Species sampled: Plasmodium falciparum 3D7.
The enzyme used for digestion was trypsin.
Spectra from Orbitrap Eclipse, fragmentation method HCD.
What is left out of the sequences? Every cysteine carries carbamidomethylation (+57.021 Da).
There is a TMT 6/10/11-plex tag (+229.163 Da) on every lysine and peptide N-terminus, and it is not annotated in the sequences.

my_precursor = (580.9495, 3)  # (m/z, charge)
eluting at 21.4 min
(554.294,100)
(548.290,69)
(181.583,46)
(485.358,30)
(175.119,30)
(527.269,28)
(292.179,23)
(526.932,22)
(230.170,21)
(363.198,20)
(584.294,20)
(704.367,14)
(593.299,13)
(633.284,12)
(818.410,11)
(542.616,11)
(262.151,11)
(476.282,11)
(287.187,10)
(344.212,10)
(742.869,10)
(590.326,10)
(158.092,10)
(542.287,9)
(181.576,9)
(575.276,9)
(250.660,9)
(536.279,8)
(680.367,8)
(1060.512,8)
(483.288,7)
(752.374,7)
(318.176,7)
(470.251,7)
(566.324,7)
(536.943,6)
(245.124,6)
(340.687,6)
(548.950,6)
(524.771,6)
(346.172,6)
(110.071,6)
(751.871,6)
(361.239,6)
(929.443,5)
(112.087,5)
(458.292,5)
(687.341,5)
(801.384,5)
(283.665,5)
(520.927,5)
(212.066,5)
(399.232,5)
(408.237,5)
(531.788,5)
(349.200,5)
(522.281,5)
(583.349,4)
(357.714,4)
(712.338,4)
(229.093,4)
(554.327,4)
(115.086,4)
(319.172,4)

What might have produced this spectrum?
NRT[Phospho]NQNNNITSR (secure)

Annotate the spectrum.
m/z 112.087: immonium R-NH3
m/z 158.092: y(1)-NH3
m/z 175.119: y(1)
m/z 229.093: int(NN)
m/z 230.170: whole tag
m/z 245.124: y(2)-NH3
m/z 250.660: b(2)^2+
m/z 262.151: y(2)
m/z 292.179: b(3)-H3PO4^2+
m/z 344.212: b(1)
m/z 346.172: y(3)-NH3
m/z 349.200: b(4)-H3PO4^2+
m/z 363.198: y(3)
m/z 470.251: b(6)-H3PO4^2+
m/z 476.282: y(4)
m/z 483.288: b(2)-NH3
m/z 527.269: b(7)-H3PO4^2+
m/z 548.290: prec-H3PO4^3+
m/z 575.276: prec-NH3^3+
m/z 583.349: b(3)-H3PO4
m/z 584.294: b(8)-H3PO4^2+
m/z 590.326: y(5)
m/z 633.284: b(8)^2+
m/z 687.341: y(6)-NH3
m/z 704.367: y(6)
m/z 801.384: y(7)-NH3
m/z 818.410: y(7)
m/z 929.443: y(8)-NH3
m/z 1060.512: y(9)

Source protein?
Sortilin (PF3D7_1451800, Q8IKV8), residues 869 to 880.

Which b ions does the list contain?
b1, b2 and b8.

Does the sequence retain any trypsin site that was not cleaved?
missed=1; after R2.